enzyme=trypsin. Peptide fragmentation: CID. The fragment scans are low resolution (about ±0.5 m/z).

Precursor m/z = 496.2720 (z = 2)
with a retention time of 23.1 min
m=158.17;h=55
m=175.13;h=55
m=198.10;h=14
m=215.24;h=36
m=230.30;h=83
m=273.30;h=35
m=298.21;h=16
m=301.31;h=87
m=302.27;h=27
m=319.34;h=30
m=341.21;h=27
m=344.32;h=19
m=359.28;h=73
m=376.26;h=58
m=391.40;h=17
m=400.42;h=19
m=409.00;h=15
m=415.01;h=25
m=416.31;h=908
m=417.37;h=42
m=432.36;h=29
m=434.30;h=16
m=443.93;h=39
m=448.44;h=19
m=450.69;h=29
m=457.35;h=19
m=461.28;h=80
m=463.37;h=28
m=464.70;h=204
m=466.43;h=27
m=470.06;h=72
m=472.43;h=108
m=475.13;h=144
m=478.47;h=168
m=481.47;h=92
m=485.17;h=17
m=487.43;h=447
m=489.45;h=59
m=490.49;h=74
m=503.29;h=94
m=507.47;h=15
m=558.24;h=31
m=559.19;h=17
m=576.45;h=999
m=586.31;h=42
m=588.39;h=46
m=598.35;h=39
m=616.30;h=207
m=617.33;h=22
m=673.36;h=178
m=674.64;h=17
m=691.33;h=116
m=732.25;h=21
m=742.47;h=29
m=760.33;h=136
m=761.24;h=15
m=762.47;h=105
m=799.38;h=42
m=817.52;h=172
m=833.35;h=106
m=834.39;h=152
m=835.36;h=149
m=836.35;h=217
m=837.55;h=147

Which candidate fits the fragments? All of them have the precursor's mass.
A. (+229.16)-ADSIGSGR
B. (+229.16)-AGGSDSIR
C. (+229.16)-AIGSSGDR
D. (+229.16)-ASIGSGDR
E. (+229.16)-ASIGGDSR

Chosen: A ((+229.16)-ADSIGSGR). The matched b and y ions number 13 for A, 7 for B, 6 for C, 7 for D and 7 for E.

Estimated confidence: firm, 99%
Peaks accounted for:
175.13  y1
319.34  y3
376.26  y4
489.45  y5
576.45  y6
691.33  y7
301.31  b1
416.31  b2
503.29  b3
616.30  b4
673.36  b5
760.33  b6
817.52  b7
158.17  y1-17
215.24  y2-17
359.28  y4-17
558.24  y6-18
598.35  b4-18
742.47  b6-18
799.38  b7-18
273.30  a1
475.13  a3
588.39  a4
487.43  parent-18^2
417.37  b2 isotope
617.33  b4 isotope
761.24  b6 isotope